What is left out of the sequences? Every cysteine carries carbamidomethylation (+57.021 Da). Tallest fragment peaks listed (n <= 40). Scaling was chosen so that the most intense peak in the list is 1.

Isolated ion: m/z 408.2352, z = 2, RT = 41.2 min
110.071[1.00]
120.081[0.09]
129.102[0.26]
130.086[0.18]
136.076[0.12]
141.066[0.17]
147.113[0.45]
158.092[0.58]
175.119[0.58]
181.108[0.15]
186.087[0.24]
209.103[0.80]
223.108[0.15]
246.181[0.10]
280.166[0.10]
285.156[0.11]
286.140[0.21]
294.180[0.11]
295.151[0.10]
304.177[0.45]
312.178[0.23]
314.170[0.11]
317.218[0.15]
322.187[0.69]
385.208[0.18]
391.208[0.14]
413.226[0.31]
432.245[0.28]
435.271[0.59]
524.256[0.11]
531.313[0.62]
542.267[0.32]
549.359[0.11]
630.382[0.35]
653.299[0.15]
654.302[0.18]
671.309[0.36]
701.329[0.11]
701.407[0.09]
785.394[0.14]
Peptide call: NAVVDAVK, probability 99%
Theoretical neutral mass: 814.4549 Da
Precursor error: +1.2 ppm
Intensity explained: 34%
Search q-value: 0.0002
Precursor neutral mass: 814.456 Da
Order not shown by the fragments: N1-A2
Peak assignments:
129.102 → y1-H2O
130.086 → y1-NH3
147.113 → y1
158.092 → a2
186.087 → b2
246.181 → y2
285.156 → b3
286.140 → int. VDA
314.170 → int. VVD
317.218 → y3
385.208 → int. AVVD
432.245 → y4
531.313 → y5
630.382 → y6

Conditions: Enzyme used for proteolysis: trypsin. Mass spectrometer: Orbitrap Exploris 480. Fragmentation method: HCD.